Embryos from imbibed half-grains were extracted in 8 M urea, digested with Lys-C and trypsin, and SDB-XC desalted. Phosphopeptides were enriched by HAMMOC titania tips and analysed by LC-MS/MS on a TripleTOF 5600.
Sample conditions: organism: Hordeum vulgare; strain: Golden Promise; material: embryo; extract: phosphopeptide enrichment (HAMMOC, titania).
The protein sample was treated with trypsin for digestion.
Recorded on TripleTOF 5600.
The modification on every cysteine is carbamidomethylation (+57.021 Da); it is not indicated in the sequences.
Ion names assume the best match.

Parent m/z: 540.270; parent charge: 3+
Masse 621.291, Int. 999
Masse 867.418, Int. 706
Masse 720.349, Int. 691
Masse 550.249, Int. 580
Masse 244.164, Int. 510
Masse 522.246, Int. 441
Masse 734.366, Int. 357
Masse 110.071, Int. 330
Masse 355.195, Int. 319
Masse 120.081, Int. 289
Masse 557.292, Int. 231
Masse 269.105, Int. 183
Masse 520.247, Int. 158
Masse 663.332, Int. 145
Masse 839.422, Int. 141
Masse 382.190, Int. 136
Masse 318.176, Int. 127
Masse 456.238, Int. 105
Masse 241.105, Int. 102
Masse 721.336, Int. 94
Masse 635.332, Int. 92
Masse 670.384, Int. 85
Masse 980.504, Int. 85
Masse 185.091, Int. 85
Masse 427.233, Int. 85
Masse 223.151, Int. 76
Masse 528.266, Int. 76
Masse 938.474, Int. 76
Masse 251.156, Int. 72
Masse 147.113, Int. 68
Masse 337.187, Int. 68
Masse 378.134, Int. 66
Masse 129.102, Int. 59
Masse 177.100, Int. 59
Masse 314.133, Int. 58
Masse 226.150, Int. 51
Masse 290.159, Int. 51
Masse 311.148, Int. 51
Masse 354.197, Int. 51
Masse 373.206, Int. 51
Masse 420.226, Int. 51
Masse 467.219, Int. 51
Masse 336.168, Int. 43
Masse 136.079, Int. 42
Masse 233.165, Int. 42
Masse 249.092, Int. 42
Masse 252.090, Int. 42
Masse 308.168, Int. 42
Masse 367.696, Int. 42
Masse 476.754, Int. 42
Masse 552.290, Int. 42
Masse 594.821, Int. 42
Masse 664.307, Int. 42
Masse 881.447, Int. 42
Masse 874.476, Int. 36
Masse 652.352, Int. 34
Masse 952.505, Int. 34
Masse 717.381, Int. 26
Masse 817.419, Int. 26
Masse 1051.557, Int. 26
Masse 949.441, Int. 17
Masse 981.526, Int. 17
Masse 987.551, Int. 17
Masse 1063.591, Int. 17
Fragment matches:
- y1, 147.113
- y2, 244.164
- y3, 373.206
- y4, 520.247
- y5, 621.291
- y5^2, 311.148
- y6, 734.366
- y6^2, 367.696
- y7, 881.447
- y8, 938.474
- y9, 1051.557
- y1-H2O, 129.102
- y3-H2O, 355.195
- y5-CH4SO, 557.292
- y8-CH4SO, 874.476
- y9-CH4SO, 987.551
- b5-H2O, 550.249
- b6-H2O, 663.332
- b7-H2O, 720.349
- b8-H2O, 867.418
- b9-H2O, 980.504
- int. TM[+15.9949], 249.092
- int. TM[+15.9949]E, 378.134
- int. LMH, 382.190
- imm(H), 110.071
- imm(F), 120.081
Possible identities:
* EGLMHIGFITM[+15.9949]EPK (secure)
Modified residues: oxidation on M11
Elemental formula: C72H115N17O21S2
Calculated monoisotopic mass: 1617.7895 Da
Bond coverage: 9 of 13
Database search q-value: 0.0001
Residues the ladder does not order: E1-H5